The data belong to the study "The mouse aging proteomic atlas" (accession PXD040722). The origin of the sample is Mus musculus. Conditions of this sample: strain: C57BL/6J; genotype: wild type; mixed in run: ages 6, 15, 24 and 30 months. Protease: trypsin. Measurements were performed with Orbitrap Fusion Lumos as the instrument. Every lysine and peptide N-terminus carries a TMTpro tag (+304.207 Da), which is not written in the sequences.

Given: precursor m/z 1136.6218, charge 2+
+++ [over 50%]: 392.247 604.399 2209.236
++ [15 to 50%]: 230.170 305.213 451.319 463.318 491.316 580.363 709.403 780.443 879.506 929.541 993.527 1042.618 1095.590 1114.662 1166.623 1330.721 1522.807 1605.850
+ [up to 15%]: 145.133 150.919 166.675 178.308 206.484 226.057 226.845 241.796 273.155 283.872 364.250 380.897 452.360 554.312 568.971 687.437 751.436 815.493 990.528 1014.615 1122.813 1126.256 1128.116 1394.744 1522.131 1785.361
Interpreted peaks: 305.21 is whole tag, 364.25 is a1+, 392.25 is b1+, 451.32 is y1+, 463.32 is a2+, 491.32 is b2+, 580.36 is y2+, 604.40 is b3+, 687.44 is b4-CH4SO+, 709.40 is y3+, 751.44 is b4+, 780.44 is y4+, 815.49 is b6-CH4SO+, 929.54 is b7-CH4SO+, 1042.62 is b8-CH4SO+, 1095.59 is y7+, 1128.12 is parent-NH3++, 1166.62 is y8+
ID: SVLM(ox)GANIASEVAEEK (99%)
Elemental formula: C85[13C]14H168N20[15N]4O33S
Error: +0.6 ppm
Share of listed intensity explained: 51%
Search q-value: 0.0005
Species: Mus musculus
Precursor neutral mass: 2271.229 Da
Order not fixed by the main ion series: G5-I8, S10-V12